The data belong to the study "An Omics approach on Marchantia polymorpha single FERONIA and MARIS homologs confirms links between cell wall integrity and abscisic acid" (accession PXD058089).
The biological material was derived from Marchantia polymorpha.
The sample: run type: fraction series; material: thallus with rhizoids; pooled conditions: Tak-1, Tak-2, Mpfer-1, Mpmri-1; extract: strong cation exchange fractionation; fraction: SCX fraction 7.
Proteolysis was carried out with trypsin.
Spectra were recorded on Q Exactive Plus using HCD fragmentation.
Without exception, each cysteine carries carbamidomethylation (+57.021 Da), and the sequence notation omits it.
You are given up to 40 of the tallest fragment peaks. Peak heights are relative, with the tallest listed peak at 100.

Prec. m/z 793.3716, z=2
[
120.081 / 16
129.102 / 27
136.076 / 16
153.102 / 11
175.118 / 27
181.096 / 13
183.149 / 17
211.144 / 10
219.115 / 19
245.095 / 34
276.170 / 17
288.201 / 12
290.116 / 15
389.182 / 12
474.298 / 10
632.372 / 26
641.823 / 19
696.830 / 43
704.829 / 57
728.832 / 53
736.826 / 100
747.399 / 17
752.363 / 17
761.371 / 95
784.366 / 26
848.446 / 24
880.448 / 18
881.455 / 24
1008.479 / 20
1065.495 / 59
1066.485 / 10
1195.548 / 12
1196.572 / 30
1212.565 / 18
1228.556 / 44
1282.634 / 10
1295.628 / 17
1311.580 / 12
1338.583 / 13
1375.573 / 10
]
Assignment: LPM[+31.9898]FGCTDSASVLR
Reliability: strong, 90%
Also possible: none
Calculated monoisotopic mass: 1584.7276 Da; Intensity explained: 38%; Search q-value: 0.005; Measured neutral mass: 1584.729 Da; Order taken from the database: S9-A10, S11-V12
Explained peaks: 175.12 [y1], 288.20 [y2], 474.30 [y4], 632.37 [y6], 747.40 [y7], 848.45 [y8], 1008.48 [y9], 1065.50 [y10], 1212.57 [y11], 736.83 [y13++], 211.14 [b2], 1195.55 [y11-NH3], 183.15 [a2], 784.37 [prec-H2O++], 120.08 [Imm-F]